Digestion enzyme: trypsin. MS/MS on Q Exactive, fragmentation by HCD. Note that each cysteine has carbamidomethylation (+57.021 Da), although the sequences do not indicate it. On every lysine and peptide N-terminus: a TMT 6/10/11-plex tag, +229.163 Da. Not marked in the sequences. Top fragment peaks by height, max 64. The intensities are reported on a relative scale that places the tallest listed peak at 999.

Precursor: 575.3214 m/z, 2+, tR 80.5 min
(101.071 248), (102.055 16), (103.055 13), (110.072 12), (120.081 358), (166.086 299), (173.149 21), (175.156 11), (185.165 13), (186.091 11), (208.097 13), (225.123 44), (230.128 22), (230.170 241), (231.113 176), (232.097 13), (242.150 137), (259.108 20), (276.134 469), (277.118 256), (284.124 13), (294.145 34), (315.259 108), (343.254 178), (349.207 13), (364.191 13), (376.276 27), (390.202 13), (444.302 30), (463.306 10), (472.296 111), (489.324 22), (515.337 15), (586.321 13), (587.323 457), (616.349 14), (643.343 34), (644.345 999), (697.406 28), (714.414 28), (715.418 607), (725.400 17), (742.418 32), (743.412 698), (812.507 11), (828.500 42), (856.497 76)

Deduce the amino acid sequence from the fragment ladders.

Precursor m/z 575.3214, charge 2+, neutral mass 1148.628 Da.

b series | from N-terminus | start H+ (1.007):
b1 343.254: +342.247 = L/I with the terminal +229.16
b2 472.296: +129.042 = E
b3 587.323: +115.027 = D
b4 644.345: +57.022 = G
b5 743.412: +99.067 = V
b6 856.497: +113.085 = L/I
Interval from the last b ion to the full peptide (MH+ less H2O): 275.13 = possibly F + Q

Partial sequence: LEDGVL<275.13>. Each L may be isoleucine.

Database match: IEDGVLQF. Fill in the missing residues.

275.13 Da is QF, whose residues add up to 275.127.
Whole peptide: calculated 1148.628 Da, measured 1148.628.

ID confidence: 99%
Fragment assignments: Q immonium 101.071, E immonium 102.055, F immonium 120.081, y1+ 166.086, whole tag 230.170, internal LQ 242.150, y2-H2O+ 276.134, y2-NH3+ 277.118, y2+ 294.145, a1+ 315.259, b1+ 343.254, y3-NH3+ 390.202, a2+ 444.302, b2+ 472.296, b3+ 587.323, a4+ 616.349, b4+ 644.345, a5+ 715.418, b5-H2O+ 725.400, b5+ 743.412, a6+ 828.500, b6+ 856.497